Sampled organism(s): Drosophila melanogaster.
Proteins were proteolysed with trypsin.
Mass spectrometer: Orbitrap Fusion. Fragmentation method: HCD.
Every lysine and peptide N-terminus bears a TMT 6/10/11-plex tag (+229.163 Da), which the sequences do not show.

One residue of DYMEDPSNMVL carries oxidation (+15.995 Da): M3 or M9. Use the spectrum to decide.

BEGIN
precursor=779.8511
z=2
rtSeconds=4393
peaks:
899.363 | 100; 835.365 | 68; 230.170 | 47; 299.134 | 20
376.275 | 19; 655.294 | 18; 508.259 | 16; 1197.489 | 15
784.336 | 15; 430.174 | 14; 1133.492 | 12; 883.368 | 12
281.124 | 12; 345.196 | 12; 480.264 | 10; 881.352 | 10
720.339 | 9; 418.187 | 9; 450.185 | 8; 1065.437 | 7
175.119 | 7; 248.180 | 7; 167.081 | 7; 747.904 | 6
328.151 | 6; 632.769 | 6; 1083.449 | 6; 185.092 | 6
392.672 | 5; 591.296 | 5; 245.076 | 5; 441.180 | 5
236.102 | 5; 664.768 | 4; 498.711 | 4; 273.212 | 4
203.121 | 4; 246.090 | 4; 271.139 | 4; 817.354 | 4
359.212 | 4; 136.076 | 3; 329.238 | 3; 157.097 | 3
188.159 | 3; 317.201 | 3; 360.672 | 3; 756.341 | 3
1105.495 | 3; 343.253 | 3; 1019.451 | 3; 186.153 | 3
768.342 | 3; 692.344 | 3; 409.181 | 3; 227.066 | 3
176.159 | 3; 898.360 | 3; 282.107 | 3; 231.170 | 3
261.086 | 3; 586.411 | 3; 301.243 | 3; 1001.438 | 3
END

The residue carrying it is M3: DYM(ox)EDPSNMVL. The site that agrees with b3 at 655.294, b4 at 784.336 and b5 at 899.363 is M3 and not M9.

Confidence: 0.99
Marked peaks:
136.08 → imm Y
230.17 → intact tag
231.17 → y2
281.12 → internal PSN-18
299.13 → internal PSN
317.20 → a1
345.20 → b1
430.17 → internal PSNM
480.26 → a2
508.26 → b2
591.30 → b3-64
655.29 → b3
720.34 → b4-64
756.34 → a4
784.34 → b4
835.37 → b5-64
881.35 → b5-18
899.36 → b5
1019.45 → b7-64
1065.44 → b7-18
1083.45 → b7
1133.49 → b8-64
1197.49 → b8